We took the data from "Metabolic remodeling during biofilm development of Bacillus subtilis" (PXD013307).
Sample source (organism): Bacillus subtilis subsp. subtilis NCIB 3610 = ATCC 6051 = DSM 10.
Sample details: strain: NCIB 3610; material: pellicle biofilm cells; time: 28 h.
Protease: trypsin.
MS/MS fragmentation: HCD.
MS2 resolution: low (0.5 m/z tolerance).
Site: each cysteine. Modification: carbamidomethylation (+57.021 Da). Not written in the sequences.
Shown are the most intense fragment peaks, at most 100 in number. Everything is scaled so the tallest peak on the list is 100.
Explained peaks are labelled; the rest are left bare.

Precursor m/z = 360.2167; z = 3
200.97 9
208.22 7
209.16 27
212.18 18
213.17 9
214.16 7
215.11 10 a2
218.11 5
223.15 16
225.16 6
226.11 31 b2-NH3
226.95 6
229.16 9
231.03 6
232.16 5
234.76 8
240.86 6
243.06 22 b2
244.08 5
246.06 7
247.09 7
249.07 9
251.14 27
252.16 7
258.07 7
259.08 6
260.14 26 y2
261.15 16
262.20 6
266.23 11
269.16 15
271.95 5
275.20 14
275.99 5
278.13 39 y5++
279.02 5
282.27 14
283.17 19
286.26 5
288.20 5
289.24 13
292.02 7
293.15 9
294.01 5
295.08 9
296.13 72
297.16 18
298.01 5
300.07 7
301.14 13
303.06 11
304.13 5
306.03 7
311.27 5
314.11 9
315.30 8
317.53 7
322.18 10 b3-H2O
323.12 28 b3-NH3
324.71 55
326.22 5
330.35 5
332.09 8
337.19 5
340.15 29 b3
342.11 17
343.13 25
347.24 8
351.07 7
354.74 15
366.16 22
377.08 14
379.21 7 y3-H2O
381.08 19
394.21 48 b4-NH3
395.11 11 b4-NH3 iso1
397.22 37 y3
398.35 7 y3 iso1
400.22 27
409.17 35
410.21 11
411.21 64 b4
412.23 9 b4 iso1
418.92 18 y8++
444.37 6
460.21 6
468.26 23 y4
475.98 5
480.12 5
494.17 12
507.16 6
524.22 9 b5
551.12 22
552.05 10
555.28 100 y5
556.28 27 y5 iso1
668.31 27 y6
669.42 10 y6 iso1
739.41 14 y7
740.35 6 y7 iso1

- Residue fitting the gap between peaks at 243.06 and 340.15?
  The interval measures 97.09 and matches proline (P), residue mass 97.05.

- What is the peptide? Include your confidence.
  KNPAISAHLK
ID confidence: high